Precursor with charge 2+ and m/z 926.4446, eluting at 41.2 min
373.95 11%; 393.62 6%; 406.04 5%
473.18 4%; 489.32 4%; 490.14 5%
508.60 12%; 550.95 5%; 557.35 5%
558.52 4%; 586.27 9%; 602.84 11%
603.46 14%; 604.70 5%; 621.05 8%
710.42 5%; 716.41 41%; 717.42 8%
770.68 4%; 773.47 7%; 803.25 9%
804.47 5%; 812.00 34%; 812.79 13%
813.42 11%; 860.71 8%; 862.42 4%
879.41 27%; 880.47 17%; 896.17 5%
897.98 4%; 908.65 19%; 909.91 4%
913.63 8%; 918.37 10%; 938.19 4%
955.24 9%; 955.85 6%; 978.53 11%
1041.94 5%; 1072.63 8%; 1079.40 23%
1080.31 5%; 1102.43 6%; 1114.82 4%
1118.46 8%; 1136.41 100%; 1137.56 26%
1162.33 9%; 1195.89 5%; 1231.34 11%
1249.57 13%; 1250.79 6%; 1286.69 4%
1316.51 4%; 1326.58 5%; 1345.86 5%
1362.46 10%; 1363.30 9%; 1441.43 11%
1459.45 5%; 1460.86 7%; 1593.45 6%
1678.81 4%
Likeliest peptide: NDPYLIGTVEELDAM(ox)R (0.99)
PTMs: oxidation on M15
Molecular formula: C79H126N20O29S
Calculated mass: 1850.8720 Da
Precursor error: +1.4 ppm
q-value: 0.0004
Organism: Anaerotignum neopropionicum
Fragment matches: {"y5": 621.05, "y7 +EE": 879.41, "y8 +V": 978.53, "y9 +T": 1079.40, "y10 +G": 1136.41, "y11 +I": 1249.57, "y12 +L": 1362.46, "y14²⁺ +PY": 812.00, "b5": 603.46, "b6 +I": 716.41, "b7 +G": 773.47, "b10 +TVE": 1102.43, "y7-NH3": 862.42, "y10-H2O": 1118.46, "b4-NH3": 473.18, "b5-NH3": 586.27, "b12-H2O": 1326.58, "precursor-NH3²⁺": 918.37, "b6 M+1": 717.42, "y7 M+1": 880.47, "y9 M+1": 1080.31, "y10 M+1": 1137.56, "y12 M+1": 1363.30}

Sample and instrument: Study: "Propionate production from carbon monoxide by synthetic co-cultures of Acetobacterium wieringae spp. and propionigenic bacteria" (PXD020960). Species in the dataset: Acetobacterium wieringae and Anaerotignum neopropionicum DSM 3847. Cell pellets lysed in SDS buffer with sonication; 60 µg protein run shortly on SDS-PAGE, lane cut into four slices, reduced, alkylated, in-gel trypsin digested, C18 cleanup; nanoLC C18 reversed phase, LTQ-Orbitrap XL positive mode, data-dependent CID MS/MS, label-free quantitation. Sample conditions: strain: Acetobacterium wieringae strain JM + Anaerotignum neopropionicum DSM 3847; material: cell pellet; treatment: carbon monoxide with 20 mM acetate; medium: basal medium with 1 mM formate, 0.1 g/L yeast extract, 20 mM acetate, CO/N2/CO2 (50:30:20) headspace; time: day 15; extract: SDS lysate, in-gel trypsin digest; fraction: gel slice 1. Proteolysis was carried out with trypsin. Tandem mass spectra were obtained by CID. Fragment tolerance: 0.5 m/z.